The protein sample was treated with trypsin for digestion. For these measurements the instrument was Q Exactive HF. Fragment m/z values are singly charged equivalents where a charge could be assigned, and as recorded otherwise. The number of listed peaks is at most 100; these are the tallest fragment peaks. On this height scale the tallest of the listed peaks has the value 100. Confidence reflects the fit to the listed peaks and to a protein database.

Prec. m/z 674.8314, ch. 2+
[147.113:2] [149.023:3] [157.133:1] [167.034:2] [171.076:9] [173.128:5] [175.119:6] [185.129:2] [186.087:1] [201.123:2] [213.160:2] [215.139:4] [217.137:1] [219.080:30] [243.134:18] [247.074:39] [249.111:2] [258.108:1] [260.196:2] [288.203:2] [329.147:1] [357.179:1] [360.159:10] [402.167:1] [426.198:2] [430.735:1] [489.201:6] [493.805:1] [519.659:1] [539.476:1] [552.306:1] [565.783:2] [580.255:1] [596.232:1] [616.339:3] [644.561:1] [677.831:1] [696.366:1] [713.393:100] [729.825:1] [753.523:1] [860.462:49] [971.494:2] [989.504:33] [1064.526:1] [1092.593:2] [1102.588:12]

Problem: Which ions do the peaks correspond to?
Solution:
- 175.119: y(1)
- 215.139: int(LE-CO)
- 219.080: a(2)
- 243.134: int(LE)
- 247.074: b(2)
- 258.108: int(QE)
- 288.203: y(2)
- 329.147: int(AQE)
- 360.159: b(3)
- 426.198: int(PAQE)
- 430.735: y(7)++
- 489.201: b(4)
- 616.339: y(5)
- 696.366: y(6)-NH3
- 713.393: y(6)
- 860.462: y(7)
- 971.494: y(8)-H2O
- 989.504: y(8)
- 1102.588: y(9)

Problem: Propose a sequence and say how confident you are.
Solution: DMLEFPAQELR
Confidence in the match: 99%

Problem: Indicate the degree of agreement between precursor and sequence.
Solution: That is an error of -0.8 ppm, since the calculated m/z is 674.8319.